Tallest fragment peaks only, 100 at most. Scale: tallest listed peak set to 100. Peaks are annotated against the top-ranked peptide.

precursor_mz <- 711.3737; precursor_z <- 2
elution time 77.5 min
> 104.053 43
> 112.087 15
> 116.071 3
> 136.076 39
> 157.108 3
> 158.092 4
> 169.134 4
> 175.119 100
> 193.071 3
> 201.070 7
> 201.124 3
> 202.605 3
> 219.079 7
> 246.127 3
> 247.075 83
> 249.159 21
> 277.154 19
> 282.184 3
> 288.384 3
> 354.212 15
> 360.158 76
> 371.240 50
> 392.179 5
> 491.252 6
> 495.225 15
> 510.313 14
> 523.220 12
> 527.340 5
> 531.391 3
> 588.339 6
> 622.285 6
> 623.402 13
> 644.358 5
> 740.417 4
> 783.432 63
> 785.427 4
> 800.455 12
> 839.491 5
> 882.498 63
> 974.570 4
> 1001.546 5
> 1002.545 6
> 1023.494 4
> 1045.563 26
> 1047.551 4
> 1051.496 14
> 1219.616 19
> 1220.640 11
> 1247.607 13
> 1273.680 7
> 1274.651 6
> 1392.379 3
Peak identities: 104.053: imm M | 112.087: imm R-NH3 | 136.076: imm Y | 157.108: y1-H2O+ | 158.092: y1-NH3+ | 175.119: y1+ | 219.079: a2+ | 247.075: b2+ | 249.159: int(LY-CO) | 277.154: int(LY) | 354.212: y3-NH3+ | 360.158: b3+ | 371.240: y3+ | 392.179: int(DLY) | 491.252: int(DLYV) | 495.225: a4+ | 510.313: y4-NH3+ | 523.220: b4+ | 527.340: y4+ | 588.339: y9++ | 622.285: b5+ | 623.402: y5-NH3+ | 783.432: y6-NH3+ | 800.455: y6+ | 882.498: y7-NH3+ | 1045.563: y8-NH3+ | 1051.496: b8+ | 1273.680: y10-NH3+
Best match: MDLYVC(+57.02)LRPVR
Probability correct: 99%
Modifications: carbamidomethylation on C6 | Molecular formula: C62H104N18O16S2 | Calculated mass: 1420.7319 Da | Mass error: +0.7 ppm | Share of listed intensity explained: 85% | Backbone bonds with an ion: 7 of 10 | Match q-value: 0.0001 | Protein: Isocitrate dehydrogenase [NADP] (icd, P56063) | Residues: 132-142 | Species: Helicobacter pylori | Measured neutral mass: 1420.733 Da | Order taken from the database: M1-D2, C6-L7, P9-V10

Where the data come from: Sample conditions: organism: Helicobacter pylori. Proteins were cut into peptides with trypsin.